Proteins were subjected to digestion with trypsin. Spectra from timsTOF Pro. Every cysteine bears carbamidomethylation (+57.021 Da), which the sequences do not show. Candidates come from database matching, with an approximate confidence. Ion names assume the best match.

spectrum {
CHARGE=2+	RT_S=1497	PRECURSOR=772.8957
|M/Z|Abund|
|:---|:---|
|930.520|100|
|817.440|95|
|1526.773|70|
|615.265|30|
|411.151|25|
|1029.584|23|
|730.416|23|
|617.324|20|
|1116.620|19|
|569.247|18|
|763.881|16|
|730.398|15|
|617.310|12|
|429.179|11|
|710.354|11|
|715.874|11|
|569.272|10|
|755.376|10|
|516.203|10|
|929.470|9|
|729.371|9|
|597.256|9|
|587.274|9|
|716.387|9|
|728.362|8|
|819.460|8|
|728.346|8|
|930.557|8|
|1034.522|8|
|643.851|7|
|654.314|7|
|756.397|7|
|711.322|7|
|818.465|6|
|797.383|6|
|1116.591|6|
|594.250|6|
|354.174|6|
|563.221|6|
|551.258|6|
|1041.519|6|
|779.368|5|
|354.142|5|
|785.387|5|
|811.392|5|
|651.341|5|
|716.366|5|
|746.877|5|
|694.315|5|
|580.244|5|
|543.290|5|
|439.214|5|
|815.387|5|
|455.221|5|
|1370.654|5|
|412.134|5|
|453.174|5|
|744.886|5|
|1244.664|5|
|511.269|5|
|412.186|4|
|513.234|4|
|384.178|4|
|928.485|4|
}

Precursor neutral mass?
The value is 1543.777 Da, the product of (m/z − 1.00728) and 2.

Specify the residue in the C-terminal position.
Arginine (R).

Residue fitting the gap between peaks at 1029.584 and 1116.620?
The match is serine (S): gap 87.036, residue mass 87.032.

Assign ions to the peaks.
m/z 930.52: y(8)
m/z 817.44: y(7)
m/z 615.27: b(7)
m/z 1029.58: y(9)
m/z 730.42: y(6)
m/z 617.32: y(5)
m/z 1116.62: y(10)
m/z 763.88: precursor-H2O^2
m/z 429.18: b(5)
m/z 710.35: b(8)-H2O
m/z 715.87: y(13)^2
m/z 516.20: b(6)
m/z 597.26: b(7)-H2O
m/z 587.27: a(7)
m/z 728.36: b(8)
m/z 711.32: b(8)-NH3
m/z 797.38: b(9)-H2O
m/z 815.39: b(9)
m/z 1370.65: b(14)
m/z 1244.66: y(11)
m/z 928.49: b(10)

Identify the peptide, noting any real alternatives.
GGEGQSVLSLEEALR
Estimated confidence: 0.99